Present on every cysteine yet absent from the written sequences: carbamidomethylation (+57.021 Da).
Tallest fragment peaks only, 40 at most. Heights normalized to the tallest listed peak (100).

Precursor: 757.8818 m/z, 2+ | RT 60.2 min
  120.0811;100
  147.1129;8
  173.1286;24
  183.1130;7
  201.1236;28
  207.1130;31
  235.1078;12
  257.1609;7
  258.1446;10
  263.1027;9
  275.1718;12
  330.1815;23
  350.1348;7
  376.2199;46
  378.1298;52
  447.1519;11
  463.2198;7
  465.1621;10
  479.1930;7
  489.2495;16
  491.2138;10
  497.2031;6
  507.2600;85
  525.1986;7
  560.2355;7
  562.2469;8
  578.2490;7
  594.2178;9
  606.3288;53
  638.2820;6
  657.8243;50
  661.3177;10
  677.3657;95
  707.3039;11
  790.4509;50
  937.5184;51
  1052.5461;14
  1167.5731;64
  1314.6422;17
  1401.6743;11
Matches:
1) ISFN(deam)DFLAVMTQK	very strong, 99%
Formula: C69H107N15O21S; Precursor error: +0.3 ppm; Matched intensity: 94%; Cleavages seen: 12 of 12; Source protein: Centrin-1 (CETN1, Q12798); Order taken from the database: none
Annotated peaks:
147.1129 y1
275.1718 y2
376.2199 y3
507.2600 y4
606.3288 y5
677.3657 y6
790.4509 y7
937.5184 y8
1052.5461 y9
1167.5731 y10
1314.6422 y11
657.8243 y11(2+)
1401.6743 y12
201.1236 b2
463.2198 b4
578.2490 b5
257.1609 y2-18
258.1446 y2-17
489.2495 y4-18
183.1130 b2-18
330.1815 b3-18
560.2355 b5-18
707.3039 b6-18
173.1286 a2
207.1130 internal SF-28
235.1078 internal SF
263.1027 internal FN(deam)
350.1348 internal SFN(deam)
378.1298 internal FN(deam)D
465.1621 internal SFN(deam)D
491.2138 internal N(deam)DFL
525.1986 internal FN(deam)DF
120.0811 imm(F)

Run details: Sampled organism(s): Homo sapiens. Protein digestion was performed with trypsin. These are HCD spectra.